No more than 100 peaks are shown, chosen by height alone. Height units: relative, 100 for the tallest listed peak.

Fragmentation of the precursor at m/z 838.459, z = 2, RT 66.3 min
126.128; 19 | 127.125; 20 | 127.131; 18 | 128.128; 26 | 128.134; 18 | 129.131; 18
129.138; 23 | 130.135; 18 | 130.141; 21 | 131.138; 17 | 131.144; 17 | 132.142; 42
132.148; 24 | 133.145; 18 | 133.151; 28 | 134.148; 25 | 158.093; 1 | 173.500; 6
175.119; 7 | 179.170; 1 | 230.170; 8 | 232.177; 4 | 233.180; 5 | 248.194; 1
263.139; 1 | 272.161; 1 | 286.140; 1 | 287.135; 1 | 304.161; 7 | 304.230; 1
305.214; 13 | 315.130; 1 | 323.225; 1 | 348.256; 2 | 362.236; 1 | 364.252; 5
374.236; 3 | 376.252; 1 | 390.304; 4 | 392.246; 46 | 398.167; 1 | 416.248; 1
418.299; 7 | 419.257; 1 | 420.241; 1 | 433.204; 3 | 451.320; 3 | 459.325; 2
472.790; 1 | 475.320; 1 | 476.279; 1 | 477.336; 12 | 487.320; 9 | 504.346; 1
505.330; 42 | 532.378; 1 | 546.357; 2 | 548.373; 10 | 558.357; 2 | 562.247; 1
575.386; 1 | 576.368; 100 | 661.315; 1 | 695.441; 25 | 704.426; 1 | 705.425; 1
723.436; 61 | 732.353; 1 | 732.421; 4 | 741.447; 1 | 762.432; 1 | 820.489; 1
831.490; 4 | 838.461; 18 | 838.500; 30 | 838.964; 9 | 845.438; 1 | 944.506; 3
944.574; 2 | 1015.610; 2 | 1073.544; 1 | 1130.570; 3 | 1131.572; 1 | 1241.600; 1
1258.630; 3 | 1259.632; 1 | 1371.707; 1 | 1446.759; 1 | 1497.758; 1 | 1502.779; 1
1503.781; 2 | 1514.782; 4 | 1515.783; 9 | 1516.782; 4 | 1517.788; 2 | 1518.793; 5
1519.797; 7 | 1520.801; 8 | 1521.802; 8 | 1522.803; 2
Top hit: (+304.21)-LQGEVLAVEEER
Est. probability: 0.90
Elemental formula: C66[13C]7H123N17[15N]2O25; Calculated mass: 1674.9113 Da; Intensity explained: 50%; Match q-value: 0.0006; Protein: Pleckstrin homology-like domain family B member 1 (Phldb1, Q63312); Protein positions: 206-217; Protein's organism: Rattus norvegicus; Observed mass: 1674.903 Da
Matched peaks:
126.13	tag reporter
127.13	tag reporter
127.13	tag reporter
128.13	tag reporter
128.13	tag reporter
129.13	tag reporter
129.14	tag reporter
130.14	tag reporter
130.14	tag reporter
131.14	tag reporter
131.14	tag reporter
132.14	tag reporter
132.15	tag reporter
133.15	tag reporter
133.15	tag reporter
134.15	tag reporter
158.09	y1-NH3
175.12	y1
287.14	y2-NH3
304.16	y2
305.21	whole tag
390.30	a1
418.30	b1
433.20	y3
546.36	b2
562.25	y4
575.39	a3
661.32	y5
704.43	a4
732.35	y6
732.42	b4
831.49	b5
838.46	p++
838.96	p++ 13C
845.44	y7
944.51	y8
944.57	b6
1015.61	b7
1073.54	y9
1130.57	y10
1131.57	y10 13C
1241.60	y11-NH3
1258.63	y11
1259.63	y11 13C

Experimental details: Biological source: Rattus norvegicus. Sample details: material: whole brain. Proteolysis was carried out with trypsin. These are HCD spectra acquired on Orbitrap Fusion.